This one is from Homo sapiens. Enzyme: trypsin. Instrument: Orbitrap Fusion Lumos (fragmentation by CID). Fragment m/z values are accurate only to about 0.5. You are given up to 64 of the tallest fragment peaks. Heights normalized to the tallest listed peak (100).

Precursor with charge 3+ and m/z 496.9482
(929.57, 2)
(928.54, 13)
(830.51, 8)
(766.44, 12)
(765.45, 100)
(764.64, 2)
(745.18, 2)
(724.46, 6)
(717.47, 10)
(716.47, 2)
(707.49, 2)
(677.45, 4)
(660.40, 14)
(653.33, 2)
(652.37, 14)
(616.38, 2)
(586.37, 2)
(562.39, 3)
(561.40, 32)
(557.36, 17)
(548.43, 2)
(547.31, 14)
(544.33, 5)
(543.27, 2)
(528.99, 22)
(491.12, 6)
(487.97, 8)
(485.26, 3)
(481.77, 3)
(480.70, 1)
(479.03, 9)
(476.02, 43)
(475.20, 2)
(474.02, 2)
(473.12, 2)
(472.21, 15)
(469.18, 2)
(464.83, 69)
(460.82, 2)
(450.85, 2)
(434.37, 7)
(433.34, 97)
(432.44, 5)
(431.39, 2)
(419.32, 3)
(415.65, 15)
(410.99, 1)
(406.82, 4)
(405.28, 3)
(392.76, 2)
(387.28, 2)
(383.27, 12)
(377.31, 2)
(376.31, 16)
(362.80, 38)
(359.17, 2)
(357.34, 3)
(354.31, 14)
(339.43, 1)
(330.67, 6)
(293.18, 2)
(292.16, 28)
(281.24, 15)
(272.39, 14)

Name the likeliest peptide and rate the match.
[TMT6plex]-MSGFIYQGK[TMT6plex]
ID confidence: 99%

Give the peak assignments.
281.24 (y3^2), 362.80 (y4^2), 376.31 (y1), 377.31 (y1+i), 383.27 (b5^2), 419.32 (y5^2), 433.34 (y2), 434.37 (y2+i), 464.83 (b6^2), 528.99 (b7^2), 544.33 (y3-NH3), 557.36 (b8^2), 561.40 (y3), 562.39 (y3+i), 652.37 (b4), 653.33 (b4+i), 724.46 (y4), 765.45 (b5), 766.44 (b5+i), 928.54 (b6), 929.57 (b6+i)

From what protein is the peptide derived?
Rho guanine nucleotide exchange factor 7 (ARHGEF7, Q14155), residues 517 to 525; the same sequence is also encoded elsewhere (other genes: 1).